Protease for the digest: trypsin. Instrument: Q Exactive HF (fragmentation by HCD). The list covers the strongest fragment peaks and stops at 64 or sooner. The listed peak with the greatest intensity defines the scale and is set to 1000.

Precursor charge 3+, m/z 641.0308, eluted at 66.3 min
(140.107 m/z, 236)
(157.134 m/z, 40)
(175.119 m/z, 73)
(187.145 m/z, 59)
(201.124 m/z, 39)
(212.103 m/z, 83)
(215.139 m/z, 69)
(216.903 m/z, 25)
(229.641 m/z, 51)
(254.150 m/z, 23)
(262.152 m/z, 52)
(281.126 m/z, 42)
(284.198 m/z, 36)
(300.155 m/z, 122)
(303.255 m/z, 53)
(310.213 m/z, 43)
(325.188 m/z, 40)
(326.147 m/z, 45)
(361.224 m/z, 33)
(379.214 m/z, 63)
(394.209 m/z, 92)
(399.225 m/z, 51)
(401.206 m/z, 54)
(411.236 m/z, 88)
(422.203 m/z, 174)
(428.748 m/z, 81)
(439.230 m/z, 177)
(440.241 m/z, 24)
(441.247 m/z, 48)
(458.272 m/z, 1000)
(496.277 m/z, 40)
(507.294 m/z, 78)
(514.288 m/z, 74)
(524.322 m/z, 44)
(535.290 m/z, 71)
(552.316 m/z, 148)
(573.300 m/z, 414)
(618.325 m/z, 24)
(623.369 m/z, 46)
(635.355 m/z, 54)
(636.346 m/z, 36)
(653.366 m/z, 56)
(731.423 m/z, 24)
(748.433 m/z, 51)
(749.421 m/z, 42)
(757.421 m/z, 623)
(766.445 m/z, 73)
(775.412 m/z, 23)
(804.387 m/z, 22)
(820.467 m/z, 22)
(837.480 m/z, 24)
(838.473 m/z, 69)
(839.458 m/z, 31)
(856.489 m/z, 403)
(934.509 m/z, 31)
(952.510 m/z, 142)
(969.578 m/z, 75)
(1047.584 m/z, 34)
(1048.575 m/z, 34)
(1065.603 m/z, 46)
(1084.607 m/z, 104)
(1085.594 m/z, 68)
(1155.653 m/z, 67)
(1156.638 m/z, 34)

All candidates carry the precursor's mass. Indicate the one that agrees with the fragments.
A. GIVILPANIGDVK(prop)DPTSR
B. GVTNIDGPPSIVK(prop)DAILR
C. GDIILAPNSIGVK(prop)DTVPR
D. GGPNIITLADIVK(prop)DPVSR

Option D, GGPNIITLADIVK(prop)DPVSR. The b and y ions that match come to 3 for A, 1 for B, 2 for C and 22 for D.

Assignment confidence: 90%
Peak annotations: 175.12 is y1 | 187.15 is int. IT-CO | 212.10 is b3 | 215.14 is int. IT | 229.64 is y4^2+ | 262.15 is y2 | 284.20 is int. VK(prop) | 300.16 is int. K(prop)D | 325.19 is int. PNI | 326.15 is b4 | 361.22 is y3 | 379.21 is y6^2+ | 399.23 is int. VK(prop)D | 401.21 is int. TLAD | 411.24 is a5 | 422.20 is b5-NH3 | 428.75 is y7^2+ | 439.23 is b5 | 441.25 is y4-NH3 | 458.27 is y4 | 496.28 is int. VK(prop)DP | 524.32 is a6 | 535.29 is b6-NH3 | 552.32 is b6 | 573.30 is y5 | 635.36 is p-NH3^3+ | 653.37 is b7 | 748.43 is b8-H2O | 749.42 is b8-NH3 | 757.42 is y6 | 766.45 is b8 | 820.47 is b9-NH3 | 837.48 is b9 | 838.47 is y7-H2O | 839.46 is y7-NH3 | 856.49 is y7 | 934.51 is b10-H2O | 952.51 is b10 | 969.58 is y8 | 1047.58 is b11-H2O | 1048.58 is b11-NH3 | 1065.60 is b11 | 1084.61 is y9 | 1155.65 is y10